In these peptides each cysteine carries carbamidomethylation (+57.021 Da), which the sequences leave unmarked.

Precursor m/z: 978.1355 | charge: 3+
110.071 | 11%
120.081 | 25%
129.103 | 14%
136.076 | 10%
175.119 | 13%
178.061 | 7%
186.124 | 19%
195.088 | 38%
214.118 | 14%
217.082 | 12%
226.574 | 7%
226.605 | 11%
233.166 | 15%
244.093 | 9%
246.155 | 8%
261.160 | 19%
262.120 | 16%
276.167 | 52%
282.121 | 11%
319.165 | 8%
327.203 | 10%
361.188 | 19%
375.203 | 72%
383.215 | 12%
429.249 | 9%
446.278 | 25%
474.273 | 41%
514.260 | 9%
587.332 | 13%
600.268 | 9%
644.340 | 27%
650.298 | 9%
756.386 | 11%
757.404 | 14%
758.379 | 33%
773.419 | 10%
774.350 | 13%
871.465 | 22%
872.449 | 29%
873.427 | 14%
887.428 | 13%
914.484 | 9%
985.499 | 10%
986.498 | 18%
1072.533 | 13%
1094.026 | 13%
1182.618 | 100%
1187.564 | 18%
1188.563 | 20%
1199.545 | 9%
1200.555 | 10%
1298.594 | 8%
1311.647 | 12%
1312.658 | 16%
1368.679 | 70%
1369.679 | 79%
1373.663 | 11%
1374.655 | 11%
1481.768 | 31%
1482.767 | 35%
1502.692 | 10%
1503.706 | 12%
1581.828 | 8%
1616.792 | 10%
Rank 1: GHSYSEIINESVIESVDSLNPFMHAR selected as M+1
Match confidence: 50%
Alternatives: GHSYSEIIN[+0.9840]ESVIESVDSLNPFMHAR, 5%
Either deamidation, or the instrument picked a heavier isotope.
Peak annotations, assuming the first:
H immonium	110.071
F immonium	120.081
Y immonium	136.076
y1	175.119
b2	195.088
y2	246.155
b3	282.121
y3	383.215
y4	514.260
b11-H2O++	600.268
b12-NH3++	650.298
y6	758.379
b7	774.350
b8	887.428
y8	985.499
y8 M+1	986.498
y9	1072.533
y10	1187.564
y10 M+1	1188.563
b11-H2O	1199.545
b22-H2O++	1200.555
b12-H2O	1298.594
y12	1373.663
y12 M+1	1374.655
y13	1502.692
y13 M+1	1503.706

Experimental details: The sample material stems from Arabidopsis thaliana. The study asks how state transitions affect thylakoid protein turnover in Arabidopsis. In vivo 15N labelling was used to measure turnover rates in wild type Col-0 and in stn7-1 and tap38-1 knockout mutants, which are locked in State I and State II respectively. Only two wild-type runs, at labelling time points T0 and T1, are present here. Experimental condition: strain: Col-0; genotype: wild type; treatment: 15N metabolic labelling. Protease: trypsin. Instrument = Orbitrap Exploris 240; fragmentation = HCD.